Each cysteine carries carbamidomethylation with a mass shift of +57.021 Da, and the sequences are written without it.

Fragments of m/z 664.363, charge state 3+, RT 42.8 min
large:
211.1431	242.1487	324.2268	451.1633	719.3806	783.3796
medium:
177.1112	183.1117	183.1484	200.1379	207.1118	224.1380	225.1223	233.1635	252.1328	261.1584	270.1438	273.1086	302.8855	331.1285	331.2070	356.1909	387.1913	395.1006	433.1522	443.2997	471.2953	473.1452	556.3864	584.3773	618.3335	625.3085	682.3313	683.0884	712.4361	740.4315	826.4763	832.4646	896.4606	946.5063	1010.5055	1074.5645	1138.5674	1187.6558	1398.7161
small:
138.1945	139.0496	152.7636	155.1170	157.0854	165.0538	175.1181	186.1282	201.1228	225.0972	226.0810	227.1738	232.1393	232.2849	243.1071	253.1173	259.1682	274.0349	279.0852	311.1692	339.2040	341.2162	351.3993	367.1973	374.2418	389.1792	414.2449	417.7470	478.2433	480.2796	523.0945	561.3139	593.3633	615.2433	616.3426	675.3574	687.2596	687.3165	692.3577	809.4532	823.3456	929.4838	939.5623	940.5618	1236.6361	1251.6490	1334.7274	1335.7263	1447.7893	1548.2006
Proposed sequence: [Acetyl]-NIPLLFLQNITGFM[Oxidation]VGR
Reliability: 75%
Fragment assignments: 175.12 y(1) | 232.14 y(2) | 242.15 a(2) | 252.13 b(2)-H2O | 253.12 b(2)-NH3 | 270.14 b(2) | 324.23 int(IPL) | 331.21 y(3) | 339.20 a(3) | 356.19 int(LQN) | 367.20 b(3) | 374.24 int(LLF) | 414.24 y(4)-CH4SO | 471.30 int(PLLF) | 478.24 y(4) | 480.28 b(4) | 561.31 y(5)-CH4SO | 584.38 int(PLLFL) | 593.36 b(5) | 618.33 y(6)-CH4SO | 625.31 y(5) | 682.33 y(6) | 712.44 a(6) | 719.38 y(7)-CH4SO | 740.43 b(6) | 783.38 y(7) | 832.46 y(8)-CH4SO | 896.46 y(8) | 946.51 y(9)-CH4SO | 1010.51 y(9) | 1074.56 y(10)-CH4SO | 1138.57 y(10) | 1187.66 y(11)-CH4SO | 1251.65 y(11) | 1398.72 y(12)

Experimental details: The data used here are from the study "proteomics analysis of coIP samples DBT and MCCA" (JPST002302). Sample source (organism): Mus musculus. Sample conditions: genotype: wild type; treatment: anti-MCCA antibody pull-down. The digestion used trypsin. MS/MS on Q Exactive, fragmentation by HCD.